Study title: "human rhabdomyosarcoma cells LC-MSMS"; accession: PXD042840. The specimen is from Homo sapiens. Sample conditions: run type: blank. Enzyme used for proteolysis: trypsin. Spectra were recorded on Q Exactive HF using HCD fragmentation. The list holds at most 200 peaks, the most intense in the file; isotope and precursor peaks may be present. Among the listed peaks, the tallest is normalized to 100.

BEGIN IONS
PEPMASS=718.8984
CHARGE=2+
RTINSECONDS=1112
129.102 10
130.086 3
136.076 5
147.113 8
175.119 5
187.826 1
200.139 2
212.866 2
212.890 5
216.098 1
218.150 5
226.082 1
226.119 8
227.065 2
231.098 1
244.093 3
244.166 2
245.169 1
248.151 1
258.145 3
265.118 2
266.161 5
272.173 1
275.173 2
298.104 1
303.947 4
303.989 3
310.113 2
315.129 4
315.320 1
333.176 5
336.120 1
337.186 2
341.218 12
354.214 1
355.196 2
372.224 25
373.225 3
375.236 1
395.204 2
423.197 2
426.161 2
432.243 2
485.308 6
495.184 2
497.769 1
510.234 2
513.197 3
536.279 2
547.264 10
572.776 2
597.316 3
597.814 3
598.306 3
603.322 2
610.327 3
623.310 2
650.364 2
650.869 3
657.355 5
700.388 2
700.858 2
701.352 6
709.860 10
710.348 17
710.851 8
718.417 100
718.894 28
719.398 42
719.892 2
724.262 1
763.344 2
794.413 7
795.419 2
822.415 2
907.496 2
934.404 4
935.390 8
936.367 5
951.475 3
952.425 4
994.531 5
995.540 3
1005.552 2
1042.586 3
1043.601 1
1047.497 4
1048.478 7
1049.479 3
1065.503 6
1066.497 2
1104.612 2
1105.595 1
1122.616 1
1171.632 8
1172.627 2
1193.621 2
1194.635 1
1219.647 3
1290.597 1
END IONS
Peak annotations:
129.102 → y1-H2O
130.086 → y1-NH3
147.113 → y1
200.139 → y2-H2O
218.150 → y2
248.151 → b2-H2O
266.161 → b2
333.176 → y3
395.204 → b3
432.243 → y4
610.327 → b10^2
650.364 → y11^2
650.869 → y11^2 iso1
718.894 → parent^2
719.398 → parent^2 iso1
1005.552 → b8
1042.586 → y9
1104.612 → b9
1171.632 → y10
1172.627 → y10 iso1
1219.647 → b10
Match: HKELQQQLVDAK
Confidence in the match: very strong
Modified residues: none | Elemental formula: C62H105N19O20 | Precursor error: +2.7 ppm | Matched intensity: 27% | Species: Homo sapiens | Observed mass: 1435.782 Da | Order not fixed by the main ion series: L4-L8